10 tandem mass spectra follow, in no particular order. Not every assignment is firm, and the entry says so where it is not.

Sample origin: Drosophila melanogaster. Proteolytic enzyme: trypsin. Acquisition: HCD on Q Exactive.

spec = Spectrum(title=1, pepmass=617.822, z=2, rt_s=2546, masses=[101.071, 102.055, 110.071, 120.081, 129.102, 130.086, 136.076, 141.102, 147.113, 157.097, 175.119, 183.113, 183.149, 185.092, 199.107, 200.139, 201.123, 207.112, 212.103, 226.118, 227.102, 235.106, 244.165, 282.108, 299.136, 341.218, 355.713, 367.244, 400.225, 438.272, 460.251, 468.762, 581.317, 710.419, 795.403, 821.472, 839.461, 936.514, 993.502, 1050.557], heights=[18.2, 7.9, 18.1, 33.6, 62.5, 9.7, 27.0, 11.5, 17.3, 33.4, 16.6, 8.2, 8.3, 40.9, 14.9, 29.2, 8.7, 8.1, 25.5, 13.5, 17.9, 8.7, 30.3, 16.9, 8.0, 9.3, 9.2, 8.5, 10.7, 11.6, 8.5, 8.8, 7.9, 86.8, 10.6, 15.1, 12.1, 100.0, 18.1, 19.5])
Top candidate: SPNPEPLRPID - likely, 70%
Measured neutral mass: 1233.629 Da
Fragment assignments: 102.055 immonium E, 157.097 a2, 185.092 b2, 199.107 PE-CO internal, 212.103 PN internal, 227.102 PE internal, 282.108 b3-NH3, 299.136 b3, 355.713 y6++, 367.244 PLR internal, 460.251 y8-NH3++, 468.762 y8++, 710.419 y6, 839.461 y7, 936.514 y8, 1050.557 y9

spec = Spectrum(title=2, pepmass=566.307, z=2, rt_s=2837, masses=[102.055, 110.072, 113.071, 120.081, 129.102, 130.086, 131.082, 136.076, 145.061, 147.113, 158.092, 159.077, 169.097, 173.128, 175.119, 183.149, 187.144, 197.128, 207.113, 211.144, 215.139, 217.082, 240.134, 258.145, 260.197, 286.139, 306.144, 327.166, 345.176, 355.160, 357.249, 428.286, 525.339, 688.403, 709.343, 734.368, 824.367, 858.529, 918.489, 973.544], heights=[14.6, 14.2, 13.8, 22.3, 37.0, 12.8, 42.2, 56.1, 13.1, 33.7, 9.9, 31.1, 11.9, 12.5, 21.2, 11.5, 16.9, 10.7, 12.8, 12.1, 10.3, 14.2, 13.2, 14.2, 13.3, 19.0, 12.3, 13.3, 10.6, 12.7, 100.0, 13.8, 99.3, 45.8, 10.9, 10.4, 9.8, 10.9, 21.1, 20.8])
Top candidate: ASN(+0.98)GLYPAPLK - near certain, 98%
PTMs: deamidation on N3; Elemental formula: C52H82N12O16; Share of listed intensity explained: 61%; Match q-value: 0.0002; Measured neutral mass: 1130.599 Da; Residues the ladder does not order: A1-S2, N3-L5
Fragment assignments: 129.102 y1-H2O, 130.086 y1-NH3, 131.082 a2, 136.076 immonium Y, 147.113 y1, 159.077 b2, 169.097 PA internal, 183.149 PL-CO internal, 211.144 PL internal, 260.197 y2, 286.139 N(+0.98)GL internal, 357.249 y3, 428.286 y4, 525.339 y5, 688.403 y6

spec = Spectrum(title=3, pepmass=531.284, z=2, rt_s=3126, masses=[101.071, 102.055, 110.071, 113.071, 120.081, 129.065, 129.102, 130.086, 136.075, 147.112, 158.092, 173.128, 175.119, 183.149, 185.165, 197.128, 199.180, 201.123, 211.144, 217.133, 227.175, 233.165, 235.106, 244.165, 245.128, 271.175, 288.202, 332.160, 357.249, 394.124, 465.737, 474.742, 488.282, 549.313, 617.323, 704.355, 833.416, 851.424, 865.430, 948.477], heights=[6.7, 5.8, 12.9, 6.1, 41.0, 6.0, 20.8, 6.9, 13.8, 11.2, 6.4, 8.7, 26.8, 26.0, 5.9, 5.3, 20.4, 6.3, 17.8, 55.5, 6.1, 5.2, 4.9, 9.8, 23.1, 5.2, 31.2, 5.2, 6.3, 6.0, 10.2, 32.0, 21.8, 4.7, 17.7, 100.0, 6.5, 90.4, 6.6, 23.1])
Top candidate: LPFSEAELR - near certain, 99%
PTMs: none; Elemental formula: C48H76N12O15; Share of listed intensity explained: 76%; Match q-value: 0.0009; Measured neutral mass: 1060.553 Da; Residues the ladder does not order: A6-E7
Fragment assignments: 102.055 immonium E, 120.081 immonium F, 158.092 y1-NH3, 175.119 y1, 183.149 a2, 211.144 b2, 217.133 PF-CO internal, 235.106 FS internal, 245.128 PF internal, 271.175 y2-NH3, 288.202 y2, 332.160 PFS internal, 465.737 y8-H2O++, 474.742 y8++, 488.282 y4, 617.323 y5, 704.355 y6, 833.416 y7-H2O, 851.424 y7, 948.477 y8

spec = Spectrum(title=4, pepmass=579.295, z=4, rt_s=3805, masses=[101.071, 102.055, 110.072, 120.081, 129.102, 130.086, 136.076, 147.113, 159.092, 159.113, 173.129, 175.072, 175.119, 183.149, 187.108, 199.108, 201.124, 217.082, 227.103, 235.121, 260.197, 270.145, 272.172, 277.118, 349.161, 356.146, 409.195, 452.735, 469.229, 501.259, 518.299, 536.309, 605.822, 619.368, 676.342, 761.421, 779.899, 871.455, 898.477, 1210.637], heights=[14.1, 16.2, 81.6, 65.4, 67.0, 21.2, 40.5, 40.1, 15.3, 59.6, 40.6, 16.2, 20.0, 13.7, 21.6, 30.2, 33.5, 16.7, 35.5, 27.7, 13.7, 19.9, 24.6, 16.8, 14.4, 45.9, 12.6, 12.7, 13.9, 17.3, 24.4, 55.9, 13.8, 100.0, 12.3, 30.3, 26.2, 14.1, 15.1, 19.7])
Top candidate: SSIPEELPHNPLEHDPLHPR - very likely, 90%
PTMs: none; Elemental formula: C102H156N30O32; Share of listed intensity explained: 37%; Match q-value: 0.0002; Measured neutral mass: 2313.151 Da; Residues the ladder does not order: P4-L7, P8-N10, P11-E13, H14-D15, P16-H18
Fragment assignments: 102.055 immonium E, 110.072 immonium H, 175.072 b2, 175.119 y1, 270.145 b3-H2O, 272.172 y2, 349.161 PHN internal, 356.146 PEE internal, 469.229 IPEE internal, 605.822 y10++, 619.368 y5, 676.342 y17+++, 779.899 y13++, 871.455 y7, 1210.637 y10

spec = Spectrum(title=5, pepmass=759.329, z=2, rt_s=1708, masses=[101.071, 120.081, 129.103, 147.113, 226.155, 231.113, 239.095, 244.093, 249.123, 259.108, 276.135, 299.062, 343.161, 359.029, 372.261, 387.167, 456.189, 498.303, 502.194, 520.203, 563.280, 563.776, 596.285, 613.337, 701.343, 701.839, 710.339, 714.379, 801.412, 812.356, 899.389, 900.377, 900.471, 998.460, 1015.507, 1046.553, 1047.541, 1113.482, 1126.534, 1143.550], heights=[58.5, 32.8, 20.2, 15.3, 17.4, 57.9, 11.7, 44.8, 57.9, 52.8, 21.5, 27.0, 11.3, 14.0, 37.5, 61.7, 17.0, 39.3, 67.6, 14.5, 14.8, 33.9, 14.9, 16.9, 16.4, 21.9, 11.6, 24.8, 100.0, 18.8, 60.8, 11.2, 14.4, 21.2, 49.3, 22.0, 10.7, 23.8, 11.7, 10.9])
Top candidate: EFQDVSTDGS(+79.97)PKK - near certain, 98%
PTMs: phosphorylation on S10; Elemental formula: C61H97N16O27P; Share of listed intensity explained: 76%; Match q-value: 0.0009; Measured neutral mass: 1516.643 Da; Residues the ladder does not order: E1-Q3, T7-D8, G9-S10, P11-K12
Fragment assignments: 101.071 immonium Q, 120.081 immonium F, 129.103 y1-H2O, 147.113 y1, 226.155 PK internal, 244.093 QD internal, 249.123 a2, 259.108 b2-H2O, 276.135 FQ internal, 343.161 QDV internal, 372.261 y3, 387.167 b3-H2O, 498.303 y5-H3PO4, 502.194 b4-H2O, 520.203 b4, 596.285 y5, 613.337 y6-H3PO4, 710.339 p-H3PO4++, 714.379 y7-H3PO4, 801.412 y8-H3PO4, 812.356 y7, 899.389 y8, 900.471 y9-H3PO4, 998.460 y9, 1015.507 y10-H3PO4, 1113.482 y10

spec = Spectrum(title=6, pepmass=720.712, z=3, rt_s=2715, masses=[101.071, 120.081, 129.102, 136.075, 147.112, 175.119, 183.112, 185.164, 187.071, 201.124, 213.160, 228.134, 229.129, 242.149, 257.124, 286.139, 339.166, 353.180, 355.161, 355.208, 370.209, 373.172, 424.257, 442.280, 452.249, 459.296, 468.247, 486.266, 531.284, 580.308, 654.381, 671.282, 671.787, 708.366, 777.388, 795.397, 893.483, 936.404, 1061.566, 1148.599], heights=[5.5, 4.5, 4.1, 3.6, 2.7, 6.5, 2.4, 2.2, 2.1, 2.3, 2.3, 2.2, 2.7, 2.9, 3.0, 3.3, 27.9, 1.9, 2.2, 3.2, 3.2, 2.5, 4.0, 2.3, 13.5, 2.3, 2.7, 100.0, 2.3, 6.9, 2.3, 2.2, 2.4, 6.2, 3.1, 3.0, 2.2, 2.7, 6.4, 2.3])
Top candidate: IGDTVLVGEQSPASVM(+15.99)TPSKK - very likely, 90%
PTMs: oxidation on M16; Elemental formula: C92H158N24O33S; Share of listed intensity explained: 13%; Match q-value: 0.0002; Measured neutral mass: 2159.114 Da; Residues the ladder does not order: I1-D3, T4-Q10, P12-A13, S14-T17, P18-K20
Fragment assignments: 101.071 immonium Q, 129.102 y1-H2O, 147.112 y1, 286.139 b3, 459.296 y4, 468.247 b5-H2O, 531.284 y10++, 893.483 y8, 1061.566 y10, 1148.599 y11

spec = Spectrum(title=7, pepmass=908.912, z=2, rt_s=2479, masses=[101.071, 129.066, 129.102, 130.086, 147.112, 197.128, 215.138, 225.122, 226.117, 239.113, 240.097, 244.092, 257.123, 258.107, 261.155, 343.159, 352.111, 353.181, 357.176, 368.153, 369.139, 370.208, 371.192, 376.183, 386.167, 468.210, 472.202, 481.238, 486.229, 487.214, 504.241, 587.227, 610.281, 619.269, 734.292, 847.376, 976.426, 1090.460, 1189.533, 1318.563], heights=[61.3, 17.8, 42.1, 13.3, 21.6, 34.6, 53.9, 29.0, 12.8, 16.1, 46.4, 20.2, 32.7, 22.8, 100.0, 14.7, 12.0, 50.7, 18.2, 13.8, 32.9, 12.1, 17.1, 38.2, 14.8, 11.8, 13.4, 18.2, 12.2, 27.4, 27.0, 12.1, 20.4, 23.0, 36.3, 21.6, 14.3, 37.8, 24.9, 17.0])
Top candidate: EIQQEVNEIDDQN(+0.98)NK - very likely, 90%; else EIQQEVNEIDDQNN(+0.98)K - long shot, 5%
PTMs: deamidation on N13; Elemental formula: C73H117N21O33; Share of listed intensity explained: 86%; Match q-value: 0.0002; Measured neutral mass: 1815.809 Da; Residues the ladder does not order: E1-Q3
Fragment assignments under the best match: 101.071 immonium Q, 129.102 y1-H2O, 130.086 y1-NH3, 147.112 y1, 215.138 a2, 225.122 b2-H2O, 240.097 QE-H2O internal, 244.092 NE internal, 257.123 QQ internal, 258.107 QE internal, 261.155 y2, 343.159 EVN internal, 353.181 b3-H2O, 357.176 QEV internal, 368.153 QQE-H2O internal, 370.208 IQQ internal, 371.192 b3, 376.183 y3, 386.167 QQE internal, 472.202 EVNE internal, 481.238 b4-H2O, 486.229 y4-H2O, 487.214 y4-NH3, 504.241 y4, 610.281 b5-H2O, 619.269 y5, 734.292 y6, 847.376 y7, 976.426 y8, 1090.460 y9, 1189.533 y10, 1318.563 y11

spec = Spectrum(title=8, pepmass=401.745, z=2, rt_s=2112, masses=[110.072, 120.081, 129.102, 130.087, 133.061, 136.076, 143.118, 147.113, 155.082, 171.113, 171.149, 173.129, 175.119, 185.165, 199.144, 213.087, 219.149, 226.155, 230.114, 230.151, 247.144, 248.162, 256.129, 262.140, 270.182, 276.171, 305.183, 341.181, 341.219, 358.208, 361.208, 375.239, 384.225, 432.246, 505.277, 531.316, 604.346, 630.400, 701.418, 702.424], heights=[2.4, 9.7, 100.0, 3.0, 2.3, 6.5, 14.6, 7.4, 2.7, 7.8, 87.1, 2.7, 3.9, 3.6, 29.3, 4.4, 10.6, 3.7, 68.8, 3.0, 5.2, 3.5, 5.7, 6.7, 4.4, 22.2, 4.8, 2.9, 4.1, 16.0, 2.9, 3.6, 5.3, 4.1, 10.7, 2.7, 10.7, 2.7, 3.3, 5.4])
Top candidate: VVVFKPN - near certain, 99%
PTMs: none; Elemental formula: C39H63N9O9; Share of listed intensity explained: 57%; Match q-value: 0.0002; Measured neutral mass: 801.475 Da; Residues the ladder does not order: none
Fragment assignments: 120.081 immonium F, 133.061 y1, 171.149 a2, 199.144 b2, 213.087 y2-NH3, 219.149 VF-CO internal, 226.155 KP internal, 230.114 y2, 247.144 VF internal, 276.171 FK internal, 341.181 y3-NH3, 358.208 y3, 375.239 VFK internal, 505.277 y4, 604.346 y5

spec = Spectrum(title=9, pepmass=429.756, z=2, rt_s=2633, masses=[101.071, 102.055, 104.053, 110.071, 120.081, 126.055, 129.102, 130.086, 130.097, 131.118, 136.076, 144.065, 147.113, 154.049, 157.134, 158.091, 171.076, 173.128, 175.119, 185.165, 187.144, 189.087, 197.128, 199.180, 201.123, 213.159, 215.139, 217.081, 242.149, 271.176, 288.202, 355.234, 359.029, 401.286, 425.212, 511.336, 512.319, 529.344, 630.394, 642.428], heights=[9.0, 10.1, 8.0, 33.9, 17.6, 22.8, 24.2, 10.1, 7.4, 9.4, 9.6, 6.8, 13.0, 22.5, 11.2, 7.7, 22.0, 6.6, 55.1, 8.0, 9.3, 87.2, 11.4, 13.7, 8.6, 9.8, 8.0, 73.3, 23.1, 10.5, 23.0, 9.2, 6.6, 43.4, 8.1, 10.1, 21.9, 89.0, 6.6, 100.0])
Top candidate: SEIQLLR - very likely, 85%
PTMs: none; Elemental formula: C37H67N11O12; Share of listed intensity explained: 64%; Measured neutral mass: 857.497 Da; Residues the ladder does not order: S1-E2
Fragment assignments: 101.071 immonium Q, 102.055 immonium E, 158.091 y1-NH3, 175.119 y1, 189.087 a2, 217.081 b2, 242.149 IQ internal, 271.176 y2-NH3, 288.202 y2, 355.234 IQL internal, 401.286 y3, 511.336 y4-H2O, 512.319 y4-NH3, 529.344 y4, 642.428 y5

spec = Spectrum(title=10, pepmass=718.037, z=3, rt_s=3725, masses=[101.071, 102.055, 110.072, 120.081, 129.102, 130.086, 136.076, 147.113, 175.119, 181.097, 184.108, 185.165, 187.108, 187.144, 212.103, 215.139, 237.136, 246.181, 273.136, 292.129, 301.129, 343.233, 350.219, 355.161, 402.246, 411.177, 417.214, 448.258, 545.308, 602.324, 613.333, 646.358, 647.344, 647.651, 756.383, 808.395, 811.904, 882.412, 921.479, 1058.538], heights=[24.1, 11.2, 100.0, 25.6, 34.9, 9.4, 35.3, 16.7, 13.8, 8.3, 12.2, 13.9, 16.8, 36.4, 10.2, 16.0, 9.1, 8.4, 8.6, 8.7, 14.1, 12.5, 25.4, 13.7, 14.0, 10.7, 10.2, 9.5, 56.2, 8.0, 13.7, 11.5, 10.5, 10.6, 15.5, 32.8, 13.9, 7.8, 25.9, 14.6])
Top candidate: IVHYQPEQVHLSFGDNLR - very likely, 90%
PTMs: none; Elemental formula: C97H146N28O28; Share of listed intensity explained: 56%; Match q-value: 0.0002; Measured neutral mass: 2151.089 Da; Residues the ladder does not order: I1-H3, Y4-Q5, P6-V9, S12-D15, N16-L17
Fragment assignments: 101.071 immonium Q, 102.055 immonium E, 110.072 immonium H, 120.081 immonium F, 136.076 immonium Y, 175.119 y1, 185.165 a2, 237.136 VH internal, 273.136 HY-CO internal, 292.129 YQ internal, 301.129 HY internal, 350.219 b3, 355.161 QPE internal, 402.246 y3, 756.383 y13++, 808.395 y7, 811.904 y14-NH3++, 921.479 y8, 1058.538 y9